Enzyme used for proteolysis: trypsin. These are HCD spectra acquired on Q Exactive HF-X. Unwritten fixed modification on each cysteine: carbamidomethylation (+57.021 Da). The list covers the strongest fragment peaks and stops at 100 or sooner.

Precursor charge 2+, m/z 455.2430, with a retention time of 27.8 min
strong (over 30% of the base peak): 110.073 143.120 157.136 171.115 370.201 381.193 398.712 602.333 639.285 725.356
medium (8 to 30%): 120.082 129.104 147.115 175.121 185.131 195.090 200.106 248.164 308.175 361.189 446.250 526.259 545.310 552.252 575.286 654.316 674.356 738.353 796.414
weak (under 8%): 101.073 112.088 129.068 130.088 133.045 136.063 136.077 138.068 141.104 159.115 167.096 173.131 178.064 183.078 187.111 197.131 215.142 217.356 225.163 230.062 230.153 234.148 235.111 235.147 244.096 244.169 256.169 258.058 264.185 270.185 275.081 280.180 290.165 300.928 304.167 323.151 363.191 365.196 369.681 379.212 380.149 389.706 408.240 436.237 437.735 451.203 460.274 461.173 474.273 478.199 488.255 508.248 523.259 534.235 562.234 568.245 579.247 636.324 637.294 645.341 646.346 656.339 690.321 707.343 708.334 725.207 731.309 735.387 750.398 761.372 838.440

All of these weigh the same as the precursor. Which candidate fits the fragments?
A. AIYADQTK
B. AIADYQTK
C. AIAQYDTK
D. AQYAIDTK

Choice C, AIAQYDTK. Matched b and y ion counts: 5 for A, 7 for B, 9 for C and 5 for D.

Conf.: 99%
Peaks accounted for:
m/z 101.07: imm. Q
m/z 129.10: y1-18
m/z 130.09: y1-17
m/z 136.08: imm. Y
m/z 147.12: y1
m/z 157.14: a2
m/z 185.13: b2
m/z 230.15: y2-18
m/z 248.16: y2
m/z 256.17: b3
m/z 363.19: y3
m/z 380.15: internal-YDT
m/z 478.20: internal-AQYD
m/z 508.25: y4-18
m/z 526.26: y4
m/z 637.29: y5-17
m/z 654.32: y5
m/z 707.34: y6-18
m/z 708.33: y6-17
m/z 725.36: y6
m/z 838.44: y7
Likely co-fragmented peptide: GIVSTM(+15.99)ER, 2+, precursor 454.74. Ions: b2 171.12, y1 175.12, b3 270.19, y2 304.17, y3 451.20, y4 552.25, y5 639.29, y6 738.35